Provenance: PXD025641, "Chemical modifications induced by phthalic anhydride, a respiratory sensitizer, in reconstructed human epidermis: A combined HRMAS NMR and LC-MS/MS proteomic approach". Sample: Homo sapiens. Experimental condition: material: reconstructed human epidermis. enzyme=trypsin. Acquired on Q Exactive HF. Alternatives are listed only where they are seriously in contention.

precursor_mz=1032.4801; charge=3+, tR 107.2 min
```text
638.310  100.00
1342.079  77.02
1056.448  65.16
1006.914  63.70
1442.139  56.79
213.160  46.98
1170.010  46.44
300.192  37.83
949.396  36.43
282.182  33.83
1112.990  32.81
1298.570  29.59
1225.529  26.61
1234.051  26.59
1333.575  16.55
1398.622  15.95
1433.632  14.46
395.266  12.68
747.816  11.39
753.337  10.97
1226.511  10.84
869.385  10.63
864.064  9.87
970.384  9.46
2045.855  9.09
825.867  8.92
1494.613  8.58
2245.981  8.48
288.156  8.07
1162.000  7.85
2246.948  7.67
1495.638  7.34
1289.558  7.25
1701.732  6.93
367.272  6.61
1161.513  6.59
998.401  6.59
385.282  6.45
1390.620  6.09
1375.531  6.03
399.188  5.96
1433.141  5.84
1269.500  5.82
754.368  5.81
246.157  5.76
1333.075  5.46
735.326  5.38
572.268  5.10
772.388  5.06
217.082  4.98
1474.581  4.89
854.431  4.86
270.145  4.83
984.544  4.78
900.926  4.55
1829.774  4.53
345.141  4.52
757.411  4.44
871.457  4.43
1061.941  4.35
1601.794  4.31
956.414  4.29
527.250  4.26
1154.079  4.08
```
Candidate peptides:
#1 LVSLSEQNLVDC(cam)SRPQGNQGC(cam)N(deam)GGFMAR (99%)
Modifications: carbamidomethylation on C12, carbamidomethylation on C21 and deamidation on N22
Error: +5.4 ppm
Bonds covered: 17 of 27
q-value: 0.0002
Source protein: Cathepsin L2 (CTSV, O60911)
Position in protein: 158-185
Species: Homo sapiens
Labelled peaks: 213.160 b2 | 217.082 internal-SE | 246.157 y2 | 270.145 internal-SLS-H2O | 282.182 b3-H2O | 288.156 internal-SLS | 300.192 b3 | 345.141 internal-SEQ | 395.266 b4-H2O | 638.310 y6 | 747.816 y14++ | 753.337 y7 | 757.411 b7 | 825.867 y15++ | 854.431 b8-NH3 | 869.385 y16++ | 871.457 b8 | 949.396 y17++ | 970.384 y9 | 984.544 b9 | 998.401 y18-NH3++ | 1006.914 y18++ | 1056.448 y19++ | 1112.990 y20++ | 1170.010 y21++ | 1225.529 y22-NH3++ | 1234.051 y22++ | 1289.558 y23-H2O++ | 1298.570 y23++ | 1333.075 y24-H2O++ | 1333.575 y24-NH3++ | 1342.079 y24++ | 1398.622 y25++ | 1433.141 y26-H2O++ | 1433.632 y26-NH3++ | 1442.139 y26++ | 1494.613 y14 | 1601.794 b14